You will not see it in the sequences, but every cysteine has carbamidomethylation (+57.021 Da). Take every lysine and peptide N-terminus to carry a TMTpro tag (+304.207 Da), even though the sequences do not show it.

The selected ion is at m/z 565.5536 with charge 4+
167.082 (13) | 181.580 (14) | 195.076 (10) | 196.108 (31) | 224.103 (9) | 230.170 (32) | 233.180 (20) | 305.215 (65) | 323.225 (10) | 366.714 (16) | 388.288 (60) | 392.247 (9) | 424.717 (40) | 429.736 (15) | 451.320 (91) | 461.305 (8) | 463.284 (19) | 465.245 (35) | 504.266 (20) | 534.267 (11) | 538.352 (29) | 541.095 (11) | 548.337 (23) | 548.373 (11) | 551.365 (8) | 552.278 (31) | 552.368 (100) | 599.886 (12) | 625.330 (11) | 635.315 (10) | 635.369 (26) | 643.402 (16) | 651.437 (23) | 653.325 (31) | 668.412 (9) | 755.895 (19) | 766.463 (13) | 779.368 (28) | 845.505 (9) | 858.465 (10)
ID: CSTGS[+79.9663]PSKDVTK (0.95)
Molecular formula: C74[13C]21H163N18[15N]6O33PS
Monoisotopic mass: 2258.1799 Da
Error: +2.4 ppm
Backbone bonds with an ion: 9 of 11
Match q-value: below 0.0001
Protein: Centrosomal protein of 170 kDa (CEP170, Q5SW79)
Measured neutral mass: 2258.185 Da
Residues whose order the peaks leave open: G4-P6
Peak identities:
- y1, 451.320
- y2, 552.368
- y3, 651.437
- y4, 766.463
- y5²⁺, 599.886
- y6²⁺, 643.402
- b1, 465.245
- b2, 552.278
- b3, 653.325
- b2-H2O, 534.267
- b3-H2O, 635.315
- b5-H3PO4, 779.368
- b9-H3PO4²⁺, 755.895
- a3, 625.330
- int. KD, 548.337
- int. SKD, 635.369
- whole tag, 305.215

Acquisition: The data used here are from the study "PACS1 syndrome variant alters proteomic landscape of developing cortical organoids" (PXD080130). The origin of the sample is Homo sapiens. Protease: trypsin. Fragmentation was carried out by HCD, with Orbitrap Fusion Lumos as the instrument.